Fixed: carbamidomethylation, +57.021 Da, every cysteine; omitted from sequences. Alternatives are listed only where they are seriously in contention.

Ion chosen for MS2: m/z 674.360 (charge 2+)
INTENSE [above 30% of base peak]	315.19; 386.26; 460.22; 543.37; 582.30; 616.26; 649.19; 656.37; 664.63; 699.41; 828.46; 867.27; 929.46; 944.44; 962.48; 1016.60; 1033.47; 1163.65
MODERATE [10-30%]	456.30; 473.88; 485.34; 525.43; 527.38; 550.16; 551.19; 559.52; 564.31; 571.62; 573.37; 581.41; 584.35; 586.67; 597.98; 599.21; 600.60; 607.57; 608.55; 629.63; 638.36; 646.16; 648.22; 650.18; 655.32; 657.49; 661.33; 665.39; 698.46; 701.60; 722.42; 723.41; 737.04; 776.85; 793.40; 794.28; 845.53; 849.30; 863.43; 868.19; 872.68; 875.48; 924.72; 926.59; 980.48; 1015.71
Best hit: IAFSTEDVVAPAK
Match confidence: 0.99
PTMs: none
Explained intensity: 44%
Bond coverage: 9 of 12
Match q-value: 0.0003
Protein's organism: Bacillus subtilis
Precursor neutral mass: 1346.705 Da
Order not shown by the fragments: I1-A2, P11-K13
What each peak is: 315.19 = y3, 386.26 = y4, 485.34 = y5, 582.30 = y11^2, 584.35 = y6, 649.19 = b6, 650.18 = b6 13C, 699.41 = y7, 828.46 = y8, 863.43 = b8, 929.46 = y9, 944.44 = b9-18, 962.48 = b9, 1016.60 = y10, 1033.47 = b10, 1163.65 = y11

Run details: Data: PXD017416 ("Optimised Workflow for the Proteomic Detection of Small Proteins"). The sample was taken from Bacillus subtilis subsp. subtilis str. 168. The sample: strain: 168 trp+; material: cells (intracellular proteins); extract: Arg-C digest; method: LTQ Orbitrap Elite, CID. Note that fragmentation was by CID. Fragments were measured at unit resolution, so match them within 0.5 m/z.